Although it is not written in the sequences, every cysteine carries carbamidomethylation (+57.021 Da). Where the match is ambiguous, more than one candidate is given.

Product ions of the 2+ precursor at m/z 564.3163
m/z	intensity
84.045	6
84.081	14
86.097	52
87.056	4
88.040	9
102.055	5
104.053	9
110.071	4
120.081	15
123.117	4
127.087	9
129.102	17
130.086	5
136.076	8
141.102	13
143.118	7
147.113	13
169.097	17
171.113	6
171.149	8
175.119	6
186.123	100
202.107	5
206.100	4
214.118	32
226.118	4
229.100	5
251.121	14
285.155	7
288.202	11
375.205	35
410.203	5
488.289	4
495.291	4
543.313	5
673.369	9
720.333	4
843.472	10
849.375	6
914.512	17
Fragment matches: {"a2": 186.123, "imm L/I": 86.097, "y3": 375.205, "b2": 214.118, "y9": 914.512, "y1-H2O": 129.102, "imm K-NH3": 84.081, "y1": 147.113, "y8": 843.472, "imm M": 104.053, "y6": 673.369, "b3": 285.155, "int VA-CO": 143.118, "int VA": 171.113, "int PM": 229.100, "y1-NH3": 130.086, "y4": 488.289, "a1": 87.056}
Potential peptides:
* NVAGIANLPMK (99%)
PTMs: none | Formula: C49H86N14O14S | Error: +1.0 ppm | Matched intensity: 68% | Protein: Glycosyltransferase 36 (Cthe_2989, A3DJQ6) | Location: 43-53 | Protein's organism: Acetivibrio thermocellus | Neutral mass: 1126.618 Da | Residues the ladder does not order: N1-V2, G4-I5, A6-N7, P9-M10

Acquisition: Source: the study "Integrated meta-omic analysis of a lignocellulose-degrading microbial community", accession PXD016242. Sample conditions: organism: SEM1b microbial consortium (Ruminiclostridium thermocellum, Coprothermobacter proteolyticus, Methanothermobacter thermautotrophicus and others); material: cells from culture; medium: spruce cellulose medium; time: 13 h. The protein sample was treated with trypsin for digestion. Instrument used: Q Exactive. Fragmentation used: HCD.